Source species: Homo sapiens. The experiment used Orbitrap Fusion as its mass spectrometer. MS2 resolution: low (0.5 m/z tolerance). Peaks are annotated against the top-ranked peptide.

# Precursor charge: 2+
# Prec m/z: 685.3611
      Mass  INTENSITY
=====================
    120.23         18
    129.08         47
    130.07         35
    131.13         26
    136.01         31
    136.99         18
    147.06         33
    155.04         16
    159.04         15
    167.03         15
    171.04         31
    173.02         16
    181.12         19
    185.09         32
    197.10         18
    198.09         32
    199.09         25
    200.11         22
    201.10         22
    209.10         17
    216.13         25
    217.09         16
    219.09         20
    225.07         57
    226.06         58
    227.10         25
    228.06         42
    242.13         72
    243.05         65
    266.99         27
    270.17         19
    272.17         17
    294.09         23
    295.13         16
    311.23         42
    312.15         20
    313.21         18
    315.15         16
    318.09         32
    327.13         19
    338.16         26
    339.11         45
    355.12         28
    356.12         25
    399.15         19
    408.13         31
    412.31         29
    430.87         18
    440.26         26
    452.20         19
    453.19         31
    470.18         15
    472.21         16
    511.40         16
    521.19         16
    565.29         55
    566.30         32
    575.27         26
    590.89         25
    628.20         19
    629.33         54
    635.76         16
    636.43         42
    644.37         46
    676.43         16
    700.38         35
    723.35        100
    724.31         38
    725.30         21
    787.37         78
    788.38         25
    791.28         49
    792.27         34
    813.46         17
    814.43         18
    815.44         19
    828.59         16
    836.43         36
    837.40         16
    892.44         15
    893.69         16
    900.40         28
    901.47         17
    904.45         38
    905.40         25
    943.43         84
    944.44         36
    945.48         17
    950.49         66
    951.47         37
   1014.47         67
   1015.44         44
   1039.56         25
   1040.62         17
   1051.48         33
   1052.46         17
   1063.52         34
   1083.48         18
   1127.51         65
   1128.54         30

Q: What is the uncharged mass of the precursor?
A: 1368.708 Da. Working: subtract the proton mass 1.00728 from the m/z, then multiply by 2.

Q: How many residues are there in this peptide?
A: A total of 12 residues.

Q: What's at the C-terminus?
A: The residue is arginine (R).

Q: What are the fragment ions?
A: b7-H2O (723.35), y7 (787.37), y9 (1014.47), y10 (1127.51), b2-NH3 (226.06), b2-H2O (225.07), b5-H2O (565.29), y5 (629.33), b3-NH3 (339.11), y9 isotope (1015.44), b7-H2O isotope (724.31), y6 (700.38), y1 (185.09), b4-NH3 (453.19), y10 isotope (1128.54), y8 (900.40), b3-H2O (338.16), b3 (356.12), y7 isotope (788.38), b4-H2O (452.20), y2 (272.17), y8 isotope (901.47), prec-H2O 2+ (676.43), y1-H2O (167.03), b4 (470.18)

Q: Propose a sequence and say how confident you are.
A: QNINLSAPIM(ox)SR(+10) (confidence 99%)

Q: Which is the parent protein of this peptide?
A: DNA replication licensing factor MCM6 (MCM6, Q14566), residues 518 to 529.

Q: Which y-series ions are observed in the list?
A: y1, y2, y5, y6, y7, y8, y9 and y10.